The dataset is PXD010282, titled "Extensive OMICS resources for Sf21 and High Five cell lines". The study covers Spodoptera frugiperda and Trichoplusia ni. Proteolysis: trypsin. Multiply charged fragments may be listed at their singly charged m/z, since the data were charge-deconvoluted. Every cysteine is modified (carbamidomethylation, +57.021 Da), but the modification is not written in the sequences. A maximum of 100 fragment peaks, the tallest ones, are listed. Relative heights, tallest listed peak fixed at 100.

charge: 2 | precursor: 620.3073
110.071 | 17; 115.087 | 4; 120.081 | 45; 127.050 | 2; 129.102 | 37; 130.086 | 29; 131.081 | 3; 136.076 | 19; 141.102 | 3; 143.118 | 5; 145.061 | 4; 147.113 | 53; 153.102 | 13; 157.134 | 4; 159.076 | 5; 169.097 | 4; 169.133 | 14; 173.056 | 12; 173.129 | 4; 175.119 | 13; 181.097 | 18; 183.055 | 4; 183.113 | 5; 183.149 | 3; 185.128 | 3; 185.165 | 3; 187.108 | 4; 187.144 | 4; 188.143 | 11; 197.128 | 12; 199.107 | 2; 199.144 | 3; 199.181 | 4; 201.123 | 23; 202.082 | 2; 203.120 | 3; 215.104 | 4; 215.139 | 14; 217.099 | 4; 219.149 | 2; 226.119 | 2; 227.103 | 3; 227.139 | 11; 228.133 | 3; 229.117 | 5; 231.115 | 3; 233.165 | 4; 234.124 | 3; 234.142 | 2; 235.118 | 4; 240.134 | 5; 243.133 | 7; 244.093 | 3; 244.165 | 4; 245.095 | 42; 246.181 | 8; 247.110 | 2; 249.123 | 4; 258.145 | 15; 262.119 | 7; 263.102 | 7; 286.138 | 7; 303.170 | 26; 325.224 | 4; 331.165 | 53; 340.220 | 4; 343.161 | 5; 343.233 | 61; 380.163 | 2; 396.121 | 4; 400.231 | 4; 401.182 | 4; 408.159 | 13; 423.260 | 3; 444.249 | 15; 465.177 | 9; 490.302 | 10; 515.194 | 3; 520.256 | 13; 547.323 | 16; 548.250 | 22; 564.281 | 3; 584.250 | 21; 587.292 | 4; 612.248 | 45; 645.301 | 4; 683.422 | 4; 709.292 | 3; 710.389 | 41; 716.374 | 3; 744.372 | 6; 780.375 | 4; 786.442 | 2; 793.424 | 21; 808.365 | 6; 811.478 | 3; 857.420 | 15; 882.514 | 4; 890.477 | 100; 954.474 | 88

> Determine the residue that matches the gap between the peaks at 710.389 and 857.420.
The observed gap, 147.031, agrees with the residue mass of methionine (M) with oxidation, 147.035.

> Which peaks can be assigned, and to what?
147.113 y1, 246.181 y2, 343.233 y3, 490.302 y4, 547.323 y5, 710.389 y6, 857.420 y7, 954.474 y8, 173.056 b2, 286.138 b3, 129.102 y1-18, 130.086 y1-17, 325.224 y3-18, 793.424 y7-64, 890.477 y8-64, 145.061 a2, 258.145 a3, 408.159 int PM[Oxidation]Y, 465.177 int PM[Oxidation]YG, 515.194 int M[Oxidation]YGF, 612.248 int PM[Oxidation]YGF, 120.081 immonium F, 136.076 immonium Y

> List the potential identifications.
DGIPM[Oxidation]YGFPVK, probability 99%

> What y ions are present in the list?
y1, y2, y3, y4, y5, y6, y7 and y8.

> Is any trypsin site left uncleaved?
Missed sites: 0.

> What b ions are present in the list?
b2 and b3.

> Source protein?
Cytokine receptor (LOC118281769, A0A9R0ETD7, Spodoptera frugiperda), residues 544 to 554; number of other genes with the same peptide: 3.